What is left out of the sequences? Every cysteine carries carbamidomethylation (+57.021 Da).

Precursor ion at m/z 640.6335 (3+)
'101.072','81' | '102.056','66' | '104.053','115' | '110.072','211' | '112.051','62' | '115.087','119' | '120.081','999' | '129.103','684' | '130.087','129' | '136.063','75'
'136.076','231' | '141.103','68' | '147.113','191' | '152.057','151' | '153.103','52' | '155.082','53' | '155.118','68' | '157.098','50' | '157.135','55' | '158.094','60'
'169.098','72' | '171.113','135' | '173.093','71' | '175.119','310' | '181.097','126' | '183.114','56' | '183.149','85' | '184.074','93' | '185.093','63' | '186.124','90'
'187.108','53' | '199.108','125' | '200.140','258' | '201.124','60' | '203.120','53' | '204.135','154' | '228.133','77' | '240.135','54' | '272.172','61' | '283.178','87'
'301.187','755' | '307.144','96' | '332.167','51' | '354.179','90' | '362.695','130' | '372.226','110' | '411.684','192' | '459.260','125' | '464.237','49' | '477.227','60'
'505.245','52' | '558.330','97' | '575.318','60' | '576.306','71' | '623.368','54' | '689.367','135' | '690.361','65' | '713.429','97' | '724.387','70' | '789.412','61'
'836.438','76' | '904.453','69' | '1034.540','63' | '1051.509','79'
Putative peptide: KKSS(ph)PMM(ox)PTFMVSAPGK [toss-up]; or KKSS(ph)PM(ox)MPTFMVSAPGK [toss-up]; or KKS(ph)SPMM(ox)PTFMVSAPGK [long shot]
Measured neutral mass: 1918.879 Da
Assignments under the best match: 147.11 is y1+, 204.14 is y2+, 301.19 is y3+, 372.23 is y4+, 459.26 is y5+, 558.33 is y6+, 689.37 is y7+, 836.44 is y8+, 1034.54 is y10+, 129.10 is b2++, 130.09 is y1-NH3+, 186.12 is y2-H2O+, 187.11 is y2-NH3+, 283.18 is y3-H2O+, 141.10 is int. AP-CO, 155.08 is int. PG, 169.10 is int. AP, 171.11 is int. PT-CO, 181.10 is int. PT-H2O, 199.11 is int. PT, 104.05 is imm. M, 120.08 is imm. F, 690.36 is y7+ iso1

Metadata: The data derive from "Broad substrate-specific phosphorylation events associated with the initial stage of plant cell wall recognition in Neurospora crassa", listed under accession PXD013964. The origin of the sample is Neurospora crassa. The sample: strain: FGSC 2489; genotype: wild type; medium: Vogel's salts, pre-grown on 2% sucrose; treatment: cellobiose; dose: 0.5%; time: 2 minute; extract: IMAC phosphopeptide enrichment. The instrument in this experiment was Q Exactive.